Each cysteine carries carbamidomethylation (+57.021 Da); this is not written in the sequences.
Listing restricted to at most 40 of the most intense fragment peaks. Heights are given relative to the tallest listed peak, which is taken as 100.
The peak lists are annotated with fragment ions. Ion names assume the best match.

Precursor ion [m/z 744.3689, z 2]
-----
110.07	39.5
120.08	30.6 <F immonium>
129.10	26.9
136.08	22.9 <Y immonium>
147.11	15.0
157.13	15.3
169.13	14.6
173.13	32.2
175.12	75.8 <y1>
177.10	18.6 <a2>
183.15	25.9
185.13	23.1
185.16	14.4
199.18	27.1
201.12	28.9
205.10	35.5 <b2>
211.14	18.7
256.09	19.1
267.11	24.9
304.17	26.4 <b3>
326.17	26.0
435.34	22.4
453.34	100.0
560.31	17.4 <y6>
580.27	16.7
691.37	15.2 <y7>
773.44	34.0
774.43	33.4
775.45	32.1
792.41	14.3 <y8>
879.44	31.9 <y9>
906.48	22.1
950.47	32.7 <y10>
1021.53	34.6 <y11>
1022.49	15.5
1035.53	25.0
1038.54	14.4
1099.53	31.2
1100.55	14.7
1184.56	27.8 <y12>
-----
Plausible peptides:
- GFVYAASTMGVTGAR 0.99
Modified residues: none
Theoretical neutral mass: 1486.7238 Da
Intensity explained: 35%
Source protein: Tryptophan synthase alpha chain (trpA, P9WFY1)
Neutral mass: 1486.723 Da

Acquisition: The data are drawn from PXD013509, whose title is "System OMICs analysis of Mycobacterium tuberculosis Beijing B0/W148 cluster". The sample derives from Mycobacterium tuberculosis. Cells grown statically in Middlebrook 7H9 with OADC, bead-beating lysis, SDS/DTT, 1D SDS-PAGE, in-gel trypsin digestion (fractionated or total load), C18 cleanup; nano-LC C18 with Q Exactive HF, data-dependent top-25 HCD. Sample details: material: cells; medium: Middlebrook 7H9 with OADC; extract: whole-cell lysate, in-gel trypsin digest. Digested with trypsin.